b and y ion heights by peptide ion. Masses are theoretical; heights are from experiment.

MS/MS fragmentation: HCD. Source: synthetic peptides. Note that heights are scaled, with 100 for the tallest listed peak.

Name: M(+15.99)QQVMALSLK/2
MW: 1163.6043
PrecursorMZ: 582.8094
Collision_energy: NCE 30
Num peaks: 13
147.113 39 y1
260.197 19 y2
276.101 57 b2
347.229 50 y3
404.160 45 b3
460.313 27 y4
503.228 16 b4
531.350 45 y5
662.391 100 y6
705.306 4 b6
761.459 94 y7
889.518 94 y8
1017.576 14 y9

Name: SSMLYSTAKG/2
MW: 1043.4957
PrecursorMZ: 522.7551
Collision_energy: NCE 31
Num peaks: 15
175.071 28 b2
204.134 19 y2
275.171 11 y3
306.112 27 b3
370.203 1 y7^2+
376.219 14 y4
419.196 9 b4
435.723 6 y8^2+
463.251 40 y5
479.239 2 y9^2+
582.259 2 b5
626.314 100 y6
739.398 69 y7
870.439 37 y8
957.471 4 y9

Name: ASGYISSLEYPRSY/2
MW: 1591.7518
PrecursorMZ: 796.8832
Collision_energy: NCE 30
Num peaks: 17
159.076 3 b2
216.098 4 b3
269.113 1 y2
379.161 31 b4
425.214 2 y3
492.245 8 b5
522.267 38 y4
579.277 3 b6
666.309 2 b7
685.330 29 y5
761.365 2 y13^2+
814.373 29 y6
927.457 17 y7
1014.489 30 y8
1101.521 100 y9
1214.605 36 y10
1434.690 2 y12

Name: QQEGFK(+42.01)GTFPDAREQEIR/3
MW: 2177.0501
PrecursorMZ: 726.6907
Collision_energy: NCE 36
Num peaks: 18
175.119 26 y1
257.124 5 b2
288.203 50 y2
451.246 100 y7^2+
508.760 2 y8^2+
545.304 9 y4
557.286 18 y9^2+
630.820 14 y10^2+
674.347 9 y5
681.344 14 y11^2+
709.855 99 y12^2+
794.908 48 y13^2+
868.442 17 y14^2+
896.952 45 y15^2+
901.485 10 y7
961.474 44 y16^2+
1016.512 3 y8
1025.503 2 y17^2+

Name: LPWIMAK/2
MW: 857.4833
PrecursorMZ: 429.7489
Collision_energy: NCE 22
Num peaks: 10
147.113 7 y1
211.144 6 b2
218.150 1 y2
324.681 3 y5^2+
349.190 3 y3
373.207 100 y6^2+
397.223 2 b3
462.274 4 y4
648.354 20 y5
745.407 24 y6